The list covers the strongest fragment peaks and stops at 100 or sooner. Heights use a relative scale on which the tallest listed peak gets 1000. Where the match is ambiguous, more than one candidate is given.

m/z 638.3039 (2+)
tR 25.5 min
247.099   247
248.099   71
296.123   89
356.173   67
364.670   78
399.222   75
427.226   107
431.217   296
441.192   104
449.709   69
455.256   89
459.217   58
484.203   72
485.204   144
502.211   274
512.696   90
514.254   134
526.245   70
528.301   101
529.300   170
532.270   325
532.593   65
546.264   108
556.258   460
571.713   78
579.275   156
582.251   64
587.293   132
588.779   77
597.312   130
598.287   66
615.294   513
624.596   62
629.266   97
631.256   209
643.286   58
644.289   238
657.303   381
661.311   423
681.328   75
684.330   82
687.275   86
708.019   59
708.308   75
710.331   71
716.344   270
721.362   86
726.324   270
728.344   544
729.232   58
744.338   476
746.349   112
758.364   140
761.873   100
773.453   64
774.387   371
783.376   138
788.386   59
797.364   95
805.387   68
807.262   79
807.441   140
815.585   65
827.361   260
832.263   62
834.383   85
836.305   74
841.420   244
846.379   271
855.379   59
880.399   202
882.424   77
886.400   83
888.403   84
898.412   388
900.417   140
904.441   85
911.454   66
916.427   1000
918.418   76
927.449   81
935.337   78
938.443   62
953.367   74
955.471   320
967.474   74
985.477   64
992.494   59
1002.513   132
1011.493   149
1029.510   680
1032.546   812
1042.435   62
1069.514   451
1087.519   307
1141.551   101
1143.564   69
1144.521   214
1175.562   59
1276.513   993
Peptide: TSPSEIETAINN, 0.99
Modifications: none
Calculated mass: 1274.5990 Da
Precursor error: -4.5 ppm
Share of listed intensity explained: 46%
Cleavages seen: 8 of 11
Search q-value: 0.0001
From protein: 40S ribosomal protein S7 (PDIGIT_LOCUS3945, A0A9W4U8S5)
Location: 57-68
Taxon: Periconia digitata
Neutral mass: 1274.593 Da
Peptide ends: one end was not made by the enzyme
Fragment ions: [(247.099, "y2+ +NN"), (431.217, "y4+ +AI"), (532.270, "y5+ +T"), (661.311, "y6+ +E"), (774.387, "y7+ +I"), (1087.519, "y10+ +PSE"), (502.211, "b5+"), (615.294, "b6+ +I"), (744.338, "b7+ +E"), (916.427, "b9+ +TA"), (1029.510, "b10+ +I"), (1143.564, "b11+ +N"), (514.254, "y5-H2O+"), (644.289, "y6-NH3+"), (886.400, "y8-NH3+"), (1069.514, "y10-H2O+"), (484.203, "b5-H2O+"), (726.324, "b7-H2O+"), (827.361, "b8-H2O+"), (898.412, "b9-H2O+"), (1011.493, "b10-H2O+"), (716.344, "a7+"), (556.258, "int PSEIE"), (657.303, "int PSEIET")]

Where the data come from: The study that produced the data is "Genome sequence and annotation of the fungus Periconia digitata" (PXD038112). In terms of species, the sample is from Periconia digitata. Sample details: strain: Y3 (CNCM I-4278); material: mycelium. Digest: trypsin. Measured on timsTOF Pro.